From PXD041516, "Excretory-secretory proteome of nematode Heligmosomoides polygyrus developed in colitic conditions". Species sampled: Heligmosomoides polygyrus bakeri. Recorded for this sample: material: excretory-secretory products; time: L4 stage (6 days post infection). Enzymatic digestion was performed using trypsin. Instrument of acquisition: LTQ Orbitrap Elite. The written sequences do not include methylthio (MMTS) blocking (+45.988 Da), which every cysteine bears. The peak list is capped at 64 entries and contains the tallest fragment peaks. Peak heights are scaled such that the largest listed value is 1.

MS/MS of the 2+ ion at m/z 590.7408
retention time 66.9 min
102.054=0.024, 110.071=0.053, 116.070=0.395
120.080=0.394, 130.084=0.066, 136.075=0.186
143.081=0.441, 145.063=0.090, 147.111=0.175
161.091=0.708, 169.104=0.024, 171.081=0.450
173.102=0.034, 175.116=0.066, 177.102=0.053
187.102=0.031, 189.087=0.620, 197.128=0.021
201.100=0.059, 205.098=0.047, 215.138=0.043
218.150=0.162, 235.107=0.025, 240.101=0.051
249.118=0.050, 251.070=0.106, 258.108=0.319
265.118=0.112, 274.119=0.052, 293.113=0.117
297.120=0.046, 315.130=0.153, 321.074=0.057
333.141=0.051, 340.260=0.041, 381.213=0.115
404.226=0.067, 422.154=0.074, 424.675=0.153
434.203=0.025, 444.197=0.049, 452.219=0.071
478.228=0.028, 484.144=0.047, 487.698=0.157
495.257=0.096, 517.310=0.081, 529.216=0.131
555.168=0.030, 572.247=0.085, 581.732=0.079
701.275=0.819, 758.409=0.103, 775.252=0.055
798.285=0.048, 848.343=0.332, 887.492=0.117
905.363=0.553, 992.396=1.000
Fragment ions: {"147.111": "y1+", "218.150": "y2+", "381.213": "y3+", "495.257": "y4+", "701.275": "y6+", "848.343": "y7+", "424.675": "y7++", "905.363": "y8+", "992.396": "y9+", "189.087": "b2+", "333.141": "b4+", "478.228": "y4-NH3+", "487.698": "y9-H2O++", "258.108": "b3-H2O+", "315.130": "b4-H2O+", "161.091": "a2+", "581.732": "precursor-H2O++", "177.102": "internal GF-CO", "205.098": "internal GF", "235.107": "internal YA", "120.080": "imm F", "136.075": "imm Y"}
First choice: STSGFGCNYAK
Chance of being right: 0.99
Competing matches: nothing close
Modifications: only the fixed ones; Chemical formula: C49H73N13O17S2; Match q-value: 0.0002; Order taken from the database: S1-T2, G6-C7